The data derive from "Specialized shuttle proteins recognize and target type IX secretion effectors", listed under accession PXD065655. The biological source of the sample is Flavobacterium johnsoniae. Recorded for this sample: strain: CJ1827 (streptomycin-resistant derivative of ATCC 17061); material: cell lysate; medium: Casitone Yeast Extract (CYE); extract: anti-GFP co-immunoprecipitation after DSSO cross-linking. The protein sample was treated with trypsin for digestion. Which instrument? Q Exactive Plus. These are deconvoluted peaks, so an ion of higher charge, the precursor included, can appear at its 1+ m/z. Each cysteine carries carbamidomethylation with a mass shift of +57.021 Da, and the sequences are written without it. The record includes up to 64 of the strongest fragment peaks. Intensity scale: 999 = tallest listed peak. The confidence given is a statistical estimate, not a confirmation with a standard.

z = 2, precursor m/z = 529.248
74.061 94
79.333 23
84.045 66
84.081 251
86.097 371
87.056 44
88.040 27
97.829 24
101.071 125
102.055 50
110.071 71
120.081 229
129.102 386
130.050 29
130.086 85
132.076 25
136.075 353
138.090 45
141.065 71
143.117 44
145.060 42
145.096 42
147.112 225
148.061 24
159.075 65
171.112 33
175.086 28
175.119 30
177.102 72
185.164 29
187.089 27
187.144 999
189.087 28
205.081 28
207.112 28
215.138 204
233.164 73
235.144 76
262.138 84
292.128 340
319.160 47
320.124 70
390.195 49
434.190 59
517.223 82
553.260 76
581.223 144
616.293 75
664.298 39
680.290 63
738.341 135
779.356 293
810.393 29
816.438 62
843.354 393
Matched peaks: y1 +K = 147.112; y2 +D = 262.138; y4 +GD = 434.190; y5 +M[Oxidation] = 581.223; y6 +V = 680.290; y7 +Y = 843.354; b2 +TL = 215.138; y1-H2O = 129.102; y1-NH3 = 130.086; y5-CH4SO = 517.223; y6-CH4SO = 616.293; y7-CH4SO = 779.356; a1 = 74.061; a2 = 187.144; imm. K-NH3 = 84.081; imm. L/I = 86.097; imm. D = 88.040; imm. Y = 136.075
Match: TLYVM[Oxidation]GDDK
Estimated probability: 0.99
Other possibilities: n/a
Mods: oxidation on M5
Calculated monoisotopic mass: 1056.4798 Da
Cleavages seen: 6 of 8
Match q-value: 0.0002
Protein match: Flagellin biosynthesis protein FlgD (BKM63_19675, A0A1J7CKK8)
Taxon: Flavobacterium johnsoniae
Measured neutral mass: 1056.481 Da
Residues the ladder does not order: T1-L2, G6-D7